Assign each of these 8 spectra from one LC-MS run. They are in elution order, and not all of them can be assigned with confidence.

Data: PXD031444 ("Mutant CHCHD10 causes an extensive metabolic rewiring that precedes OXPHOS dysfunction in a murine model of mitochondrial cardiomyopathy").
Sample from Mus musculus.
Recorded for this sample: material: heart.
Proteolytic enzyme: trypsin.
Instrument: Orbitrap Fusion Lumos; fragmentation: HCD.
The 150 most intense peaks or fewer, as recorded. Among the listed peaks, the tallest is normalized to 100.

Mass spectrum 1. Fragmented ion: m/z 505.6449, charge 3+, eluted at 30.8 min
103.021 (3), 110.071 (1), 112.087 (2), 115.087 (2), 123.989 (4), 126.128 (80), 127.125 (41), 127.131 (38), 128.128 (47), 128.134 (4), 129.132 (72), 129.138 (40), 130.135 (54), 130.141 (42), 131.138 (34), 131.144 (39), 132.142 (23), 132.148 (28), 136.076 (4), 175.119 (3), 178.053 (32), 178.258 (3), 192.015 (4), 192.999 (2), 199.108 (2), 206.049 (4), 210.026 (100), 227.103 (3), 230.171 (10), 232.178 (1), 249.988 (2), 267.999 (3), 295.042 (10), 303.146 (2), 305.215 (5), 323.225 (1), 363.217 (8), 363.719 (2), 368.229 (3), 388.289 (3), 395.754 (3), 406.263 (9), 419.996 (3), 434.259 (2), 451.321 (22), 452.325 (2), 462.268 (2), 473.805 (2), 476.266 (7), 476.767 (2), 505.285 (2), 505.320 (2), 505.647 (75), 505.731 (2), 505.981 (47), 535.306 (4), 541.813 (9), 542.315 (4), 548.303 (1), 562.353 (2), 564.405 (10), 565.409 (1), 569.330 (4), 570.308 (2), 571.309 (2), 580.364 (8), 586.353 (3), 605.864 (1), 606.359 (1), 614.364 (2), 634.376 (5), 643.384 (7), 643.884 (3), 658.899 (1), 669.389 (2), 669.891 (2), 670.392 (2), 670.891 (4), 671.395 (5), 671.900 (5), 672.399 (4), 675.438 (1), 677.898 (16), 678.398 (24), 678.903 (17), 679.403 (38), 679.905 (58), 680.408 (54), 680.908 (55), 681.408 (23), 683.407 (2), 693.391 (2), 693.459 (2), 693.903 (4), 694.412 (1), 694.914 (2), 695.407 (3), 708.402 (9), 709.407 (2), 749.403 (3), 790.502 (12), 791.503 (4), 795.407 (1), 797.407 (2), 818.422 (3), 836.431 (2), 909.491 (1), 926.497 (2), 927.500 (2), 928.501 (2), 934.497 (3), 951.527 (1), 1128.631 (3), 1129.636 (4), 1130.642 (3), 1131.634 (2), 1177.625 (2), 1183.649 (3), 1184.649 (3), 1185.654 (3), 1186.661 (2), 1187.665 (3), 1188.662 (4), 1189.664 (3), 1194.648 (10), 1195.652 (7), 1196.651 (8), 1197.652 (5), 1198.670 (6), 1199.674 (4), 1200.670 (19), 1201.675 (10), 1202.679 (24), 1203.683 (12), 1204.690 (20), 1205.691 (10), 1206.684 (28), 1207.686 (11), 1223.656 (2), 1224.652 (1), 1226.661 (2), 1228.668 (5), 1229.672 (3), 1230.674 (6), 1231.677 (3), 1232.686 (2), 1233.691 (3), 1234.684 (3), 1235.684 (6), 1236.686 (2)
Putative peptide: [TMTpro]-TYRPEIK[TMTpro], 0.90
Fragment ions: 451.321 y(1), 564.405 y(2), 790.502 y(4), 395.754 y(4)(2+), 473.805 y(5)(2+), 406.263 b(1), 569.330 b(2), 363.217 b(3)(2+), 951.527 b(5), 476.266 b(5)(2+), 675.438 y(3)-18, 708.402 b(3)-17, 934.497 b(5)-17, 505.647 precursor(3+), 112.087 immonium R-17, 136.076 immonium Y, 305.215 cleaved tag, 126.128 tag reporter, 127.125 tag reporter, 127.131 tag reporter, 128.128 tag reporter, 128.134 tag reporter, 129.132 tag reporter, 129.138 tag reporter, 130.135 tag reporter, 130.141 tag reporter, 131.138 tag reporter, 131.144 tag reporter, 132.142 tag reporter, 132.148 tag reporter, 363.719 b(3)(2+) 13C, 452.325 y(1) 13C, 476.767 b(5)(2+) 13C, 505.981 precursor(3+) 13C, 565.409 y(2) 13C, 709.407 b(3)-17 13C, 791.503 y(4) 13C

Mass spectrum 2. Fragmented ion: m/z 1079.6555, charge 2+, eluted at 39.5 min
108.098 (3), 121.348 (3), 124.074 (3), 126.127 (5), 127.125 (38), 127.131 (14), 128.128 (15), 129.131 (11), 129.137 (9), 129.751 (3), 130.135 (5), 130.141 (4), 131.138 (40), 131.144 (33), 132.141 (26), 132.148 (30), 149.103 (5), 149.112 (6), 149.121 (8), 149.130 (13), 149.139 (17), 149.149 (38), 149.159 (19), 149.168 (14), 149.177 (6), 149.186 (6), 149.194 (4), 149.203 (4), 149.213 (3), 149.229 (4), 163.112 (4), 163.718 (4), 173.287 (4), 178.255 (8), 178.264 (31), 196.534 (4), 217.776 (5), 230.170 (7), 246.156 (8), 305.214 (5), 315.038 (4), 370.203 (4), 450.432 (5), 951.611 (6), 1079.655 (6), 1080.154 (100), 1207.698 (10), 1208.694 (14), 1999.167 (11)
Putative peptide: [TMTpro]-VK[TMTpro]DALEK[TMTpro]SEAR, 0.60
Fragment ions: 246.156 y(2), 1207.698 y(8), 951.611 b(3), 1079.655 precursor(2+), 305.214 cleaved tag, 126.127 tag reporter, 127.125 tag reporter, 127.131 tag reporter, 128.128 tag reporter, 129.131 tag reporter, 129.137 tag reporter, 130.135 tag reporter, 130.141 tag reporter, 131.138 tag reporter, 131.144 tag reporter, 132.141 tag reporter, 132.148 tag reporter, 1208.694 y(8) 13C

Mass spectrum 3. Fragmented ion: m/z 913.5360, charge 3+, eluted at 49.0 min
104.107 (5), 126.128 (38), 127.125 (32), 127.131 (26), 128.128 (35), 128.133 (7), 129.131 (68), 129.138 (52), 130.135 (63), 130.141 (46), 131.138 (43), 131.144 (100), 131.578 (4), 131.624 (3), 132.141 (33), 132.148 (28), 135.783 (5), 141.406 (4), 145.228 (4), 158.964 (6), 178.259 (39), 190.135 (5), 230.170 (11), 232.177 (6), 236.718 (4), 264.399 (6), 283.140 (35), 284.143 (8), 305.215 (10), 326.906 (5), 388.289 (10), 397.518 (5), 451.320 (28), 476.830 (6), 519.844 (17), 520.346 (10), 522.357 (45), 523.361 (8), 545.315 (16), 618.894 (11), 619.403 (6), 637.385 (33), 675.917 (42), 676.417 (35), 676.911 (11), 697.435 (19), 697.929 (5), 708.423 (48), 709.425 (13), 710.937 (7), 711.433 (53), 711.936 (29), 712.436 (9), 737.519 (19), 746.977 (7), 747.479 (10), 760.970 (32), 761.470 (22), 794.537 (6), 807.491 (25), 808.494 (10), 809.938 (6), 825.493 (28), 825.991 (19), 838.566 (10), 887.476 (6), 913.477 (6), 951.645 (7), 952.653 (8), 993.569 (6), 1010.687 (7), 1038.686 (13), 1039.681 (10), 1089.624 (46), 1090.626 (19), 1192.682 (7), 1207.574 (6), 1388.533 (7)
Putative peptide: [TMTpro]-K[TMTpro]TLSPTNAVEPGQVADAK[TMTpro], 0.99
Fragment ions: 451.320 y(1), 522.357 y(2), 637.385 y(3), 708.423 y(4), 807.491 y(5), 1089.624 y(8), 545.315 y(8)(2+), 737.519 b(1), 838.566 b(2), 951.645 b(3), 1038.686 b(4), 519.844 b(4)(2+), 618.894 b(6)(2+), 675.917 b(7)(2+), 711.433 b(8)(2+), 760.970 b(9)(2+), 825.493 b(10)(2+), 1010.687 a(4), 283.140 int PGQ, 305.215 cleaved tag, 126.128 tag reporter, 127.125 tag reporter, 127.131 tag reporter, 128.128 tag reporter, 128.133 tag reporter, 129.131 tag reporter, 129.138 tag reporter, 130.135 tag reporter, 130.141 tag reporter, 131.138 tag reporter, 131.144 tag reporter, 132.141 tag reporter, 132.148 tag reporter, 284.143 int PGQ 13C, 520.346 b(4)(2+) 13C, 523.361 y(2) 13C, 676.417 b(7)(2+) 13C, 709.425 y(4) 13C, 711.936 b(8)(2+) 13C, 712.436 b(8)(2+) 13C2, 761.470 b(9)(2+) 13C, 808.494 y(5) 13C, 825.991 b(10)(2+) 13C, 952.653 b(3) 13C, 1039.681 b(4) 13C, 1090.626 y(8) 13C

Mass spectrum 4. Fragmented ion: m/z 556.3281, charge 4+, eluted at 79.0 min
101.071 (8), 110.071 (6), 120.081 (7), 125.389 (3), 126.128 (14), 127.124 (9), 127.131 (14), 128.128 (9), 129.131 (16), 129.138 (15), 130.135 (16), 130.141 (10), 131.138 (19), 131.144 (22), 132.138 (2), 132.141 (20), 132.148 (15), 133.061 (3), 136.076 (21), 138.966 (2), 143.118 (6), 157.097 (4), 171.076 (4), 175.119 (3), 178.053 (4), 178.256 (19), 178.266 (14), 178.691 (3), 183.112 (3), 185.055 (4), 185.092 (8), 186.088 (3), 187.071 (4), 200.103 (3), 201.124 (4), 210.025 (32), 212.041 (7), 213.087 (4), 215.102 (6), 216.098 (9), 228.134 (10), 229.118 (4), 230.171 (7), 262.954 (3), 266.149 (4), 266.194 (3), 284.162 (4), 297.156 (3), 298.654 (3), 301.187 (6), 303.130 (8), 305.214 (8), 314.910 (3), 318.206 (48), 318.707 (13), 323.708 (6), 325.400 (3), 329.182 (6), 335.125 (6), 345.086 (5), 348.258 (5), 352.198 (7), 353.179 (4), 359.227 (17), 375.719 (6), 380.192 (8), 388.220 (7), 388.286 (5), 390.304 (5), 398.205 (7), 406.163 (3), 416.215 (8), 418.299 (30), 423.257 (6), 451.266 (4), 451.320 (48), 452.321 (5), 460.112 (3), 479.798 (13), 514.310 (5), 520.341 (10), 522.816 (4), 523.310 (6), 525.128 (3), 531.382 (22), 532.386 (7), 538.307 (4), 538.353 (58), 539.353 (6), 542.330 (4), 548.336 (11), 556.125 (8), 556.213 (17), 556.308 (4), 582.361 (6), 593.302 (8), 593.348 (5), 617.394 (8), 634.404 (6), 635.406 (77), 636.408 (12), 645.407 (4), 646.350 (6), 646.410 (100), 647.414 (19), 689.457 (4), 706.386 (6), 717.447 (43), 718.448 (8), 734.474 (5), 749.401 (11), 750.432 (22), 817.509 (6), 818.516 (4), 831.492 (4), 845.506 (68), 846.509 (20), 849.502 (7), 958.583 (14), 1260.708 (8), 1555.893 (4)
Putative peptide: [TMTpro]-LLDAQLSTGGIVDPSK[TMTpro], 0.99
Fragment ions: 451.320 y(1), 538.353 y(2), 635.406 y(3), 318.206 y(3)(2+), 750.432 y(4), 375.719 y(4)(2+), 849.502 y(5), 418.299 b(1), 531.382 b(2), 646.410 b(3), 717.447 b(4), 845.506 b(5), 958.583 b(6), 1260.708 b(10), 520.341 y(2)-18, 617.394 y(3)-18, 831.492 y(5)-18, 390.304 a(1), 817.509 a(5), 157.097 int PS-28, 183.112 int LS-18, 185.092 int PS, 187.071 int DA, 200.103 int AQ, 201.124 int LS, 213.087 int DP, 215.102 int VD, 216.098 int TGG, 228.134 int GGI, 229.118 int LD, 303.130 int STGG, 329.182 int QLS, 101.071 immonium Q, 305.214 cleaved tag, 126.128 tag reporter, 127.124 tag reporter, 127.131 tag reporter, 128.128 tag reporter, 129.131 tag reporter, 129.138 tag reporter, 130.135 tag reporter, 130.141 tag reporter, 131.138 tag reporter, 131.144 tag reporter, 132.138 tag reporter, 132.141 tag reporter, 132.148 tag reporter, 318.707 y(3)(2+) 13C, 452.321 y(1) 13C, 532.386 b(2) 13C, 539.353 y(2) 13C, 636.408 y(3) 13C, 647.414 b(3) 13C, 718.448 b(4) 13C, 818.516 a(5) 13C, 846.509 b(5) 13C

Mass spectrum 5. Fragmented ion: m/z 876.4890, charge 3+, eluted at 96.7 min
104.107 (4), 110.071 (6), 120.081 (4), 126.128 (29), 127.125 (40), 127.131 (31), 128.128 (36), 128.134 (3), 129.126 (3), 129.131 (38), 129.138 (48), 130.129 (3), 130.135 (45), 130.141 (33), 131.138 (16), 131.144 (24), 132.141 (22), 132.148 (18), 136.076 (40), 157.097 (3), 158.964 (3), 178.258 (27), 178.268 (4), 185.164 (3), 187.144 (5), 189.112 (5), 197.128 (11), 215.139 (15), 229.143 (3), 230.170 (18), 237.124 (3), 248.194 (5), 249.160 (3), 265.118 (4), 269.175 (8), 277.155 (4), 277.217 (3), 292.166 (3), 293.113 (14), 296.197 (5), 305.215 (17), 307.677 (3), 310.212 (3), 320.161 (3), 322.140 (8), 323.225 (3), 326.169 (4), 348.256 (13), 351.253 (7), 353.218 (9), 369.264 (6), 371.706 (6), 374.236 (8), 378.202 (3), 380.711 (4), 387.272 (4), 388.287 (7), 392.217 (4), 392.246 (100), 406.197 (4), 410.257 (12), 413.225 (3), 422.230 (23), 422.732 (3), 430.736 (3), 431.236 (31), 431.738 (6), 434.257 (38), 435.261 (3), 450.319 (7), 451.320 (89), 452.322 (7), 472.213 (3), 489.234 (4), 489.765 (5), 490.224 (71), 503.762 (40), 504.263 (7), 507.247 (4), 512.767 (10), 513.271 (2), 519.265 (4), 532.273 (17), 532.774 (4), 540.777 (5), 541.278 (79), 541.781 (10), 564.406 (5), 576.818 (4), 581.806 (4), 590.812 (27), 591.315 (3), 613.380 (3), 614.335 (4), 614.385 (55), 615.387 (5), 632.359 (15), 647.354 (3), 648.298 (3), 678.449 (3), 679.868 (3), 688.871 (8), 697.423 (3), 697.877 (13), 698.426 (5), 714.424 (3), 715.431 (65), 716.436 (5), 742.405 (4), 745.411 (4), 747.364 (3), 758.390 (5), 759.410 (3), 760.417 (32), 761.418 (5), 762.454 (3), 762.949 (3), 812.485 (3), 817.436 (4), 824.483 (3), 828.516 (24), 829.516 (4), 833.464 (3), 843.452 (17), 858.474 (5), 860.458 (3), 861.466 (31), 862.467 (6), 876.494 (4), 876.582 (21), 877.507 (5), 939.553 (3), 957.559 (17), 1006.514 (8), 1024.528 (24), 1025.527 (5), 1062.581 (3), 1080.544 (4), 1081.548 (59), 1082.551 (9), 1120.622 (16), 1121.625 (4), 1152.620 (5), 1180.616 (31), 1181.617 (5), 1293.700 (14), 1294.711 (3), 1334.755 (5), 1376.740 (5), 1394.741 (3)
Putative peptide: [TMTpro]-EPTQTYGVITLYEITYK[TMTpro], 0.99
Fragment ions: 451.320 y(1), 614.385 y(2), 715.431 y(3), 828.516 y(4), 957.559 y(5), 1120.622 y(6), 1334.755 y(8), 434.257 b(1), 632.359 b(3), 760.417 b(4), 861.466 b(5), 1024.528 b(6), 1081.548 b(7), 1180.616 b(8), 1293.700 b(9), 1394.741 b(10), 697.423 y(3)-18, 939.553 y(5)-18, 742.405 b(4)-18, 843.452 b(5)-18, 1006.514 b(6)-18, 1376.740 b(10)-18, 833.464 a(5), 1152.620 a(8), 876.494 precursor(3+), 157.097 int GV, 187.144 int IT-28, 197.128 int IT-18, 215.139 int IT, 237.124 int TY-28, 249.160 int LY-28, 265.118 int TY, 277.155 int LY, 293.113 int YE, 320.161 int YGV, 322.140 int TYG, 378.202 int TLY, 406.197 int LYE, 507.247 int TLYE, 648.298 int PTQTYG, 136.076 immonium Y, 305.215 cleaved tag, 126.128 tag reporter, 127.125 tag reporter, 127.131 tag reporter, 128.128 tag reporter, 128.134 tag reporter, 129.126 tag reporter, 129.131 tag reporter, 129.138 tag reporter, 130.129 tag reporter, 130.135 tag reporter, 130.141 tag reporter, 131.138 tag reporter, 131.144 tag reporter, 132.141 tag reporter, 132.148 tag reporter, 435.261 b(1) 13C, 452.322 y(1) 13C, 615.387 y(2) 13C, 716.436 y(3) 13C, 761.418 b(4) 13C, 829.516 y(4) 13C, 862.467 b(5) 13C, 1025.527 b(6) 13C, 1082.551 b(7) 13C, 1121.625 y(6) 13C, 1181.617 b(8) 13C, 1294.711 b(9) 13C

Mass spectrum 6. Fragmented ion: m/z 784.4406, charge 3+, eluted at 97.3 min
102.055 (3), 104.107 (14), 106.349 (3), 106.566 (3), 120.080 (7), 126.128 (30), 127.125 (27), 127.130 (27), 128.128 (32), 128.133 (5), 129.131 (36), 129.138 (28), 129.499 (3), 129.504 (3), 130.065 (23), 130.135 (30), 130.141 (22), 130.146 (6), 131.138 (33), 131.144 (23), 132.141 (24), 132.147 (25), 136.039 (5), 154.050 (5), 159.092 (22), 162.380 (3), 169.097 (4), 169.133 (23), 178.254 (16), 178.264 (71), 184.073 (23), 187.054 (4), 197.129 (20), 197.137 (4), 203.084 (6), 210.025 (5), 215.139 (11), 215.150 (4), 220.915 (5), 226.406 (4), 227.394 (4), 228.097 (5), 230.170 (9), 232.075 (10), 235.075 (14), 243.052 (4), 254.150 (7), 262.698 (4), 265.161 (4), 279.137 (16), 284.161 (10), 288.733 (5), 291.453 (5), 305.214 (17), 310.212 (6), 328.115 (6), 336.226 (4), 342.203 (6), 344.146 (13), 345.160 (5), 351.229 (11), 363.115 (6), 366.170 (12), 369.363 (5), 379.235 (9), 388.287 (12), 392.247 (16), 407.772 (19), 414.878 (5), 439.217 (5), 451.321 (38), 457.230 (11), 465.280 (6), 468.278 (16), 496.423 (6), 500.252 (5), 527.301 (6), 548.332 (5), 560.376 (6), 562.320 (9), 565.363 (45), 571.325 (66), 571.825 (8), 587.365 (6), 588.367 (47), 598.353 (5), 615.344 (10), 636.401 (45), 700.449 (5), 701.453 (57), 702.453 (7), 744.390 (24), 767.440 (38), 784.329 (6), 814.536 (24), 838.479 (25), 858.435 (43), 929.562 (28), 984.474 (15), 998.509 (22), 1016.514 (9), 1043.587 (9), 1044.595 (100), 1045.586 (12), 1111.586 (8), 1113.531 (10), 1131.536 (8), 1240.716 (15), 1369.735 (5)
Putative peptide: [TMTpro]-SPVLLDDPVLC[Carbamidomethyl]AMANK[TMTpro], 0.99
Fragment ions: 451.321 y(1), 565.363 y(2), 636.401 y(3), 767.440 y(4), 838.479 y(5), 998.509 y(6), 1111.586 y(7), 392.247 b(1), 588.367 b(3), 701.453 b(4), 814.536 b(5), 929.562 b(6), 1044.595 b(7), 1240.716 b(9), 548.332 y(2)-17, 560.376 a(3), 310.212 int PVL, 328.115 int DDP, 342.203 int LLD, 344.146 int LDD, 345.160 int LC[Carbamidomethyl]A, 363.115 int C[Carbamidomethyl]AM, 457.230 int LLDD, 305.214 cleaved tag, 126.128 tag reporter, 127.125 tag reporter, 127.130 tag reporter, 128.128 tag reporter, 128.133 tag reporter, 129.131 tag reporter, 129.138 tag reporter, 130.135 tag reporter, 130.141 tag reporter, 130.146 tag reporter, 131.138 tag reporter, 131.144 tag reporter, 132.141 tag reporter, 132.147 tag reporter, 702.453 b(4) 13C

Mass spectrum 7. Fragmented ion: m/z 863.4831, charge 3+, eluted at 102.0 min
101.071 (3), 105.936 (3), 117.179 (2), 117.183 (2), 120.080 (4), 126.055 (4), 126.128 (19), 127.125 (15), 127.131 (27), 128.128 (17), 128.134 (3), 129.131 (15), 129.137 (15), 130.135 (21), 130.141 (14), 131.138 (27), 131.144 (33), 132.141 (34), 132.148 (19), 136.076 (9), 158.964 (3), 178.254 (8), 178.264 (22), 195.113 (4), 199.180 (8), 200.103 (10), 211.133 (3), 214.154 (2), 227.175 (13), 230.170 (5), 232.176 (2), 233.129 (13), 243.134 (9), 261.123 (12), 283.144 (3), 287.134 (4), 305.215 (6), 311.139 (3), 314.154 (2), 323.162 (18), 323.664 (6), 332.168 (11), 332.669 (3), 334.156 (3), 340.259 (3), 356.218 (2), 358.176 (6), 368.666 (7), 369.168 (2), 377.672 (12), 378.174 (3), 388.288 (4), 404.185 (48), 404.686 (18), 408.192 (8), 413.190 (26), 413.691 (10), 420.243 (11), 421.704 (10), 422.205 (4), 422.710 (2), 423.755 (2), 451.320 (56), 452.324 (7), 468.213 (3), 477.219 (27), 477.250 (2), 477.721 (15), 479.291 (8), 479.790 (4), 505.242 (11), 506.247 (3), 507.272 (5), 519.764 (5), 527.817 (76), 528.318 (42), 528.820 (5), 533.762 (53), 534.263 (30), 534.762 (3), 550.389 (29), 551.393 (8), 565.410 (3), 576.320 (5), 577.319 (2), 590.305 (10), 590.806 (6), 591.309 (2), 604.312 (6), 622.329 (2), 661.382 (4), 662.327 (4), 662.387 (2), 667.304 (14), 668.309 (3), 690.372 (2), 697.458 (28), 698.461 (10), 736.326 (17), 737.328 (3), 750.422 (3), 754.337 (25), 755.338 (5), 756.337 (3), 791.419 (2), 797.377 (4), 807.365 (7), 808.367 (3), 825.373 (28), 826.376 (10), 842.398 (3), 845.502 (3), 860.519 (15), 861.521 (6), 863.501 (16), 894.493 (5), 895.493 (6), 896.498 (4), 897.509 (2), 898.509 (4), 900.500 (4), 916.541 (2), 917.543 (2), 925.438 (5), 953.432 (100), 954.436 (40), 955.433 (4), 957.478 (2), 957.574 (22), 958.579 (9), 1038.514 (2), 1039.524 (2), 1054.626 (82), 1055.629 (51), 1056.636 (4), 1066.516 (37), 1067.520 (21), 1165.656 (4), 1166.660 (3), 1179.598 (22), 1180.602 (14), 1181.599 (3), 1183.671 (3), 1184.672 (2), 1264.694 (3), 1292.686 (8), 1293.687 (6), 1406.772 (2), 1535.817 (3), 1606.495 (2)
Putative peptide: [TMTpro]-DSC[Carbamidomethyl]SAQILILEPPYFVK[TMTpro], 0.99
Fragment ions: 451.320 y(1), 550.389 y(2), 697.458 y(3), 860.519 y(4), 957.574 y(5), 479.291 y(5)(2+), 1054.626 y(6), 527.817 y(6)(2+), 1183.671 y(7), 420.243 b(1), 507.272 b(2), 667.304 b(3), 754.337 b(4), 825.373 b(5), 953.432 b(6), 1066.516 b(7), 1179.598 b(8), 1292.686 b(9), 1165.656 y(7)-18, 736.326 b(4)-18, 807.365 b(5)-18, 797.377 a(5), 925.438 a(6), 1264.694 a(9), 195.113 int PP, 199.180 int IL-28, 200.103 int AQ, 227.175 int IL, 233.129 int PY-28, 243.134 int LE, 261.123 int PY, 283.144 int YF-28, 287.134 int SAQ, 311.139 int YF, 340.259 int ILI, 356.218 int ILE, 358.176 int PPY, 408.192 int PYF, 505.242 int PPYF, 604.312 int PPYFV, 101.071 immonium Q, 120.080 immonium F, 136.076 immonium Y, 305.215 cleaved tag, 126.128 tag reporter, 127.125 tag reporter, 127.131 tag reporter, 128.128 tag reporter, 128.134 tag reporter, 129.131 tag reporter, 129.137 tag reporter, 130.135 tag reporter, 130.141 tag reporter, 131.138 tag reporter, 131.144 tag reporter, 132.141 tag reporter, 132.148 tag reporter, 452.324 y(1) 13C, 479.790 y(5)(2+) 13C, 506.247 int PPYF 13C, 528.318 y(6)(2+) 13C, 528.820 y(6)(2+) 13C2, 551.393 y(2) 13C, 668.309 b(3) 13C, 698.461 y(3) 13C, 737.328 b(4)-18 13C, 755.338 b(4) 13C, 756.337 b(4) 13C2, 808.367 b(5)-18 13C, 826.376 b(5) 13C, 861.521 y(4) 13C, 954.436 b(6) 13C, 955.433 b(6) 13C2, 958.579 y(5) 13C, 1055.629 y(6) 13C, 1056.636 y(6) 13C2, 1067.520 b(7) 13C, 1166.660 y(7)-18 13C, 1180.602 b(8) 13C, 1181.599 b(8) 13C2, 1184.672 y(7) 13C, 1293.687 b(9) 13C

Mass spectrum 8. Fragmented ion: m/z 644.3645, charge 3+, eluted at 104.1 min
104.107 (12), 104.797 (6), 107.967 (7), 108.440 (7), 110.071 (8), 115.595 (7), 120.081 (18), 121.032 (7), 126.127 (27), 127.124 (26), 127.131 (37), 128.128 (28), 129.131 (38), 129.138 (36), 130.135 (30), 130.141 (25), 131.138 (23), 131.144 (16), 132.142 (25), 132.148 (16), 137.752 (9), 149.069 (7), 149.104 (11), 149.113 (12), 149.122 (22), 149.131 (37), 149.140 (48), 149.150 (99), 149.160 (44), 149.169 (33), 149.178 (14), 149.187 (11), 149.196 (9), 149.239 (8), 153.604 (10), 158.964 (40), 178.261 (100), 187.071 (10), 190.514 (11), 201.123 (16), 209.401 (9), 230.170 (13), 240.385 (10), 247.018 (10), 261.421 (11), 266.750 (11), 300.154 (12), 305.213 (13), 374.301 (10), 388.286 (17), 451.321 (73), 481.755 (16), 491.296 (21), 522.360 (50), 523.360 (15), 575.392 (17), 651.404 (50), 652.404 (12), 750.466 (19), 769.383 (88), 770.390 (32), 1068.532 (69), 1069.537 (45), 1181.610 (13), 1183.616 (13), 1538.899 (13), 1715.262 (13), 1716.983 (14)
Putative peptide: [TMTpro]-WYDIADLVEAK[TMTpro], 0.99
Fragment ions: 451.321 y(1), 522.360 y(2), 651.404 y(3), 750.466 y(4), 491.296 b(1), 769.383 b(3), 1068.532 b(6), 1181.610 b(7), 300.154 int DIA, 305.213 cleaved tag, 126.127 tag reporter, 127.124 tag reporter, 127.131 tag reporter, 128.128 tag reporter, 129.131 tag reporter, 129.138 tag reporter, 130.135 tag reporter, 130.141 tag reporter, 131.138 tag reporter, 131.144 tag reporter, 132.142 tag reporter, 132.148 tag reporter, 523.360 y(2) 13C, 652.404 y(3) 13C, 770.390 b(3) 13C, 1069.537 b(6) 13C